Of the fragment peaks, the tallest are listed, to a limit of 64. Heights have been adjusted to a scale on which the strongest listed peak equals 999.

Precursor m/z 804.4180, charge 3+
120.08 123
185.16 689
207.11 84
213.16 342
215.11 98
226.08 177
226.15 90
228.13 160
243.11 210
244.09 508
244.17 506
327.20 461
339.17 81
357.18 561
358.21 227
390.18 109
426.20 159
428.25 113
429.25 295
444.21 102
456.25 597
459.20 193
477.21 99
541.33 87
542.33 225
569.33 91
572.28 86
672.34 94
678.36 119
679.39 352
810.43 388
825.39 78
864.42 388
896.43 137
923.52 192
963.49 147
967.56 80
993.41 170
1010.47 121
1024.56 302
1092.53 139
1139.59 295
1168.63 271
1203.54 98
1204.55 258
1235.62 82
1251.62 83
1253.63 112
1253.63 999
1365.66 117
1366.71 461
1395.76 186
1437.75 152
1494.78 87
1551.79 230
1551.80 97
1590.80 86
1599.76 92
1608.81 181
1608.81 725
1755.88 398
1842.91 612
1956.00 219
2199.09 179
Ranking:
#1 VINELSFGGGAINDTLMHLANPK, probability 0.99
Modified residues: none
Share of listed intensity explained: 74%
Cleavages seen: 20 of 22
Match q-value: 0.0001
Fragment assignments: y2+ = 244.17 | y3+ = 358.21 | y4+ = 429.25 | y5+ = 542.33 | y6+ = 679.39 | y7+ = 810.43 | y8+ = 923.52 | y9+ = 1024.56 | y10+ = 1139.59 | y11+ = 1253.63 | y12+ = 1366.71 | y13+ = 1437.75 | y14+ = 1494.78 | y15+ = 1551.80 | y16+ = 1608.81 | y17+ = 1755.88 | y18+ = 1842.91 | y19+ = 1956.00 | y21+ = 2199.09 | b2+ = 213.16 | b3+ = 327.20 | b4+ = 456.25 | b5+ = 569.33 | y2-H2O+ = 226.15 | y11-H2O+ = 1235.62 | y16-H2O+ = 1590.80 | a2+ = 185.16 | a4+ = 428.25 | a5+ = 541.33 | int(NE-H2O) = 226.08 | int(IN) = 228.13 | int(GGGA) = 243.11 | int(NE) = 244.09 | int(INE-H2O) = 339.17 | int(INE) = 357.18 | int(NELS) = 444.21 | immonium F = 120.08
Likely interfering peptide: VWYHDEYPLIEVGEFELNR (3+, m/z 803.39): y5+ = 678.36 | y7+ = 864.42 | y8+ = 963.49 | b7+ = 993.41 | y9+ = 1092.53 | b9+ = 1203.54

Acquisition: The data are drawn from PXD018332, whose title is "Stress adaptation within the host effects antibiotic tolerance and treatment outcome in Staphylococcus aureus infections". Sampled organism(s): Staphylococcus aureus. Sample details: extract: insoluble protein fraction, trypsin digest. Proteins were digested with trypsin. What were the spectra measured on? Q Exactive.